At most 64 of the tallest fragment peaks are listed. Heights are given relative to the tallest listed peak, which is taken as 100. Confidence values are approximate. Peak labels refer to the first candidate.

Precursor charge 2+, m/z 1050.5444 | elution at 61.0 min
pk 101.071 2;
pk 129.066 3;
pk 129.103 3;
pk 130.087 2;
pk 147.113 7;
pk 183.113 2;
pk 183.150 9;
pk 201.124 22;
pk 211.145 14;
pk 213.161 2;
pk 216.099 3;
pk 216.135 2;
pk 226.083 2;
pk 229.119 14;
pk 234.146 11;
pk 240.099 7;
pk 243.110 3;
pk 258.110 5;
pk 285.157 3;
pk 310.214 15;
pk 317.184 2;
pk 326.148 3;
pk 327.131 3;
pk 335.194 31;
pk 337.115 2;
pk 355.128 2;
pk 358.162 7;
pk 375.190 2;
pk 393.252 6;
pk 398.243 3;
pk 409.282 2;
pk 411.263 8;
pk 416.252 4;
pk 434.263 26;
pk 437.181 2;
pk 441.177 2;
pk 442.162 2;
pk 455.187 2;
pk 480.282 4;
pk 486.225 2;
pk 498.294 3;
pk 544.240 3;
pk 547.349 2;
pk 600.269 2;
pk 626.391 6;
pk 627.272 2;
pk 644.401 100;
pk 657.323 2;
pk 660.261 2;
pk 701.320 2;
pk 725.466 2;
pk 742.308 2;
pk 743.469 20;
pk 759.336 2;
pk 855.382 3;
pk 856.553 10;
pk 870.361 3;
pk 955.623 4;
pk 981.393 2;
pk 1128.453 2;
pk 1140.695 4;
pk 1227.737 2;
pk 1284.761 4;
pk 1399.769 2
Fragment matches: 644.401 = y6; 335.194 = y3; 434.263 = y4; 201.124 = a2; 743.469 = y7; 310.214 = internal IVP; 211.145 = internal PI; 229.119 = b2; 234.146 = y2; 856.553 = y8; 183.150 = internal PI-CO; 411.263 = internal PIVT; 358.162 = b3; 240.099 = internal EQ-H2O; 147.113 = y1; 626.391 = y6-H2O; 258.110 = internal EQ; 1140.695 = y11; 955.623 = y9; 1284.761 = y13; 416.252 = y4-H2O; 243.110 = internal QN; 129.103 = y1-H2O; 285.157 = internal GQV; 216.099 = internal NT; 498.294 = internal PIVTS; 398.243 = internal GQVI; 1128.453 = b11-NH3; 409.282 = internal VIVP; 486.225 = b4; 547.349 = y5; 701.320 = b6; 101.071 = immonium Q; 213.161 = internal VI; 216.135 = y2-H2O; 130.087 = y1-NH3; 317.184 = y3-H2O; 600.269 = b5; 1227.737 = y12
Proposed peptide: DLEQNTDGSGQVIVPIVTSK - 99%
PTMs: none | Chemical formula: C89H150N24O34 | Error: -0.2 ppm | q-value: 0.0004 | Precursor neutral mass: 2099.074 Da

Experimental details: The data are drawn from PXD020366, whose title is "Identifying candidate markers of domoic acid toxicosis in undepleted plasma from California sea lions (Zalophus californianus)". The sample was obtained from Zalophus californianus. Sample conditions: material: plasma, undepleted. Proteins were proteolysed with trypsin. The mass spectrometer was Orbitrap Fusion Lumos.